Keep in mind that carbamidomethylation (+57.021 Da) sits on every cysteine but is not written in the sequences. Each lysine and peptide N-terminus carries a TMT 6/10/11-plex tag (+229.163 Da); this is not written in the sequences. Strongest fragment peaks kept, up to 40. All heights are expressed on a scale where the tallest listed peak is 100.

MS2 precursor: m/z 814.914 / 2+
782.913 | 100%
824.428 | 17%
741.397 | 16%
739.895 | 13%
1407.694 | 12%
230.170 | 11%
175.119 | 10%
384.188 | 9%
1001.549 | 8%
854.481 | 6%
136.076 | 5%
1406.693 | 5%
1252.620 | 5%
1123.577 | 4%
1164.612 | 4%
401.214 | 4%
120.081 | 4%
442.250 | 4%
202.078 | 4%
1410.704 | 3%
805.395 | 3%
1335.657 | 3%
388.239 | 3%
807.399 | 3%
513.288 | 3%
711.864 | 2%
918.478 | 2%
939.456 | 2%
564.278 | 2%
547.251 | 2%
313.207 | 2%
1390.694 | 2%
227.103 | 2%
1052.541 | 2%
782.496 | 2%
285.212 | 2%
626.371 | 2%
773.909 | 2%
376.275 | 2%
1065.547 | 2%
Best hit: M(ox)EALDLFYPER
P(correct): 0.99
Monoisotopic mass: 1627.8119 Da
Cleavages seen: 9 of 10
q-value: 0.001
Measured neutral mass: 1627.813 Da
Order not shown by the fragments: P9-E10
Explained peaks:
782.913 | 100% prec-CH4SO++
824.428 | 17% y6
741.397 | 16% b5-CH4SO
739.895 | 13% ?
1407.694 | 12% ?
230.170 | 11% intact tag
175.119 | 10% y1
384.188 | 9% y3-NH3
1001.549 | 8% b7-CH4SO
854.481 | 6% b6-CH4SO
136.076 | 5% immonium Y
1406.693 | 5% ?
1252.620 | 5% y10
1123.577 | 4% y9
1164.612 | 4% b8-CH4SO
401.214 | 4% y3
120.081 | 4% immonium F
442.250 | 4% b2-CH4SO
202.078 | 4% ?
1410.704 | 3% ?
805.395 | 3% b5
1335.657 | 3% ?
388.239 | 3% ?
807.399 | 3% y6-NH3
513.288 | 3% b3-CH4SO
711.864 | 2% ?
918.478 | 2% b6
939.456 | 2% y7
564.278 | 2% y4
547.251 | 2% y4-NH3
313.207 | 2% ?
1390.694 | 2% ?
227.103 | 2% ?
1052.541 | 2% y8
782.496 | 2% ?
285.212 | 2% ?
626.371 | 2% b4-CH4SO
773.909 | 2% ?
376.275 | 2% ?
1065.547 | 2% b7

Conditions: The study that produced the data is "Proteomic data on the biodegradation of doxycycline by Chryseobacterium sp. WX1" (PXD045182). Sampled organism(s): Chryseobacterium sp. P567. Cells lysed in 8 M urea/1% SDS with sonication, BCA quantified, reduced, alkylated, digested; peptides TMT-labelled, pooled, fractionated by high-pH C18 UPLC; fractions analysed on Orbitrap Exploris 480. Conditions of this sample: strain: WX1; material: cells; time: 24 h; medium: doxycycline degradation medium. Digestion of the proteins employed trypsin. Spectra were acquired by HCD fragmentation; the instrument was Orbitrap Exploris 480.